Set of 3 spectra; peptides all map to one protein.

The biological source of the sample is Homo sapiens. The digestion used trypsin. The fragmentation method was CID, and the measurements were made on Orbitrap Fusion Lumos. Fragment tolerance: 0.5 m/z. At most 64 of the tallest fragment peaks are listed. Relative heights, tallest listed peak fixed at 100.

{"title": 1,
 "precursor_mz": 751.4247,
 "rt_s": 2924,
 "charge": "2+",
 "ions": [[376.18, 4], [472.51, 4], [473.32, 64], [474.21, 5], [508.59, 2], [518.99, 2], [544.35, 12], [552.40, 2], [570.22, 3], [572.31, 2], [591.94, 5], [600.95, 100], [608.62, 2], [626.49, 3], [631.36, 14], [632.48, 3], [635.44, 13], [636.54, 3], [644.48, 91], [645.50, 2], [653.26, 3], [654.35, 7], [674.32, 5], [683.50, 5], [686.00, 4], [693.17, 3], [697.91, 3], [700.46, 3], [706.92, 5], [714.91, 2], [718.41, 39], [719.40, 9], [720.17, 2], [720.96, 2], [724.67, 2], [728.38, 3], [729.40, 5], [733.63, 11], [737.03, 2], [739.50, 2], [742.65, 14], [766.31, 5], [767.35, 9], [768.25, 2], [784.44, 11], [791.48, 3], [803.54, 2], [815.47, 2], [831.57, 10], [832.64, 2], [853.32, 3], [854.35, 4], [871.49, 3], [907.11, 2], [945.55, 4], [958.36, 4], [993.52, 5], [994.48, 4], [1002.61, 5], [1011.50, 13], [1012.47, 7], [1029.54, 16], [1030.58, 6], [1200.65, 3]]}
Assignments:
y2 473.32
y3 544.35
y4 631.36
y5 718.41
y6 831.57
y7 945.55
y8 1002.61
y10 1200.65
y10++ 600.95
y11++ 644.48
b8 784.44
b9 871.49
b11 1029.54
y5-H2O 700.46
y11-H2O++ 635.44
b7-H2O 653.26
b7-NH3 654.35
b8-NH3 767.35
b9-NH3 854.35
b11-H2O 1011.50
precursor-H2O++ 742.65
y2 M+1 474.21
y4 M+1 632.48
y5 M+1 719.40
b8-NH3 M+1 768.25
y6 M+1 832.64
b11 M+1 1030.58
Potential peptides:
1) TLSPTGNISSAPK(tmt) (high, 99%)

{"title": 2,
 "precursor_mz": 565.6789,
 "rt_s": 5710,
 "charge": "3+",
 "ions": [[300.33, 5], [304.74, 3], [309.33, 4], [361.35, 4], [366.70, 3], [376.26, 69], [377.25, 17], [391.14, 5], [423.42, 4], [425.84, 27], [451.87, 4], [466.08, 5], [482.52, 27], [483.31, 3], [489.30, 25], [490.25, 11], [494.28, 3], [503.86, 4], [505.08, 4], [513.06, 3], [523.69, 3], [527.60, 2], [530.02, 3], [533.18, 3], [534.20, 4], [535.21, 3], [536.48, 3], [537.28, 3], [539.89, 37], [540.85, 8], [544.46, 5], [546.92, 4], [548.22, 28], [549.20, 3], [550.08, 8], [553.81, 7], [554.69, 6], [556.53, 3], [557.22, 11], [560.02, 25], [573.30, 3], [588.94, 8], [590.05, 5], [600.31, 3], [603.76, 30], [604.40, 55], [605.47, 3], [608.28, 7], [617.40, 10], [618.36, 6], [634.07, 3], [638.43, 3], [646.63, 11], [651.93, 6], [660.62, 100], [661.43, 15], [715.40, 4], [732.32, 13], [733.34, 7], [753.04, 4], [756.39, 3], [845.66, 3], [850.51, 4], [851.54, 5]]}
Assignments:
y1 376.26
y2 489.30
y3 617.40
y4 732.32
b5 850.51
b5++ 425.84
b6++ 482.52
b7++ 539.89
b8++ 603.76
b9++ 660.62
y4-NH3 715.40
precursor-H2O+++ 560.02
y1 M+1 377.25
y2 M+1 490.25
y4 M+1 733.34
Potential peptides:
1) (tmt)-HLQLELDQLK(tmt) (high, 99%)

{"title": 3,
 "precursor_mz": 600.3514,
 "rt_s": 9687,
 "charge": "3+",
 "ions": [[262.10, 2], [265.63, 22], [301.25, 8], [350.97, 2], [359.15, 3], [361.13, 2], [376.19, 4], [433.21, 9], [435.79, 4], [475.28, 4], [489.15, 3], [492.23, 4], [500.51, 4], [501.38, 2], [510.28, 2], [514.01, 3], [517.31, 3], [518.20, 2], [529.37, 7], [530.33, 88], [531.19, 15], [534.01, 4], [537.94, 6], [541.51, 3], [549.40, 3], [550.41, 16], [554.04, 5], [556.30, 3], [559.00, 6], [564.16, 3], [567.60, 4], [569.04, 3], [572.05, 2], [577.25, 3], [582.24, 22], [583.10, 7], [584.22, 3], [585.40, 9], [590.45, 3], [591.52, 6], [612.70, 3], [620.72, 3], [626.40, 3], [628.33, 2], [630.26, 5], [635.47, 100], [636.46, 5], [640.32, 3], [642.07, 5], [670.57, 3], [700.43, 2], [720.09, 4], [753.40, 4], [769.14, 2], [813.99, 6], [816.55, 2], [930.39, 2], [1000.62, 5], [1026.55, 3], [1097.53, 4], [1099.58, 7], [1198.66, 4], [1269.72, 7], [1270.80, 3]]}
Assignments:
y1 376.19
y2 433.21
y3 530.33
y3++ 265.63
y4++ 301.25
y5 700.43
y7++ 435.79
y9++ 585.40
y10++ 642.07
y13++ 813.99
b3 359.15
b5 517.31
b6 630.26
b9 1000.62
b10 1099.58
b10++ 550.41
b11 1198.66
b12 1269.72
b12++ 635.47
y3 M+1 531.19
b12 M+1 1270.80
Potential peptides:
1) TAWSALWLAVVAPGK(tmt) (high, 99%)

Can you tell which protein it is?
SUN domain-containing protein 1 (SUN1, O94901).

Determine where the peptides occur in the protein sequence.
TAWSALWLAVVAPGK (240-254), HLQLELDQLK (477-486), TLSPTGNISSAPK (699-711).

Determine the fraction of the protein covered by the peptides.
Sequence coverage is 5% (38 of 785 residues).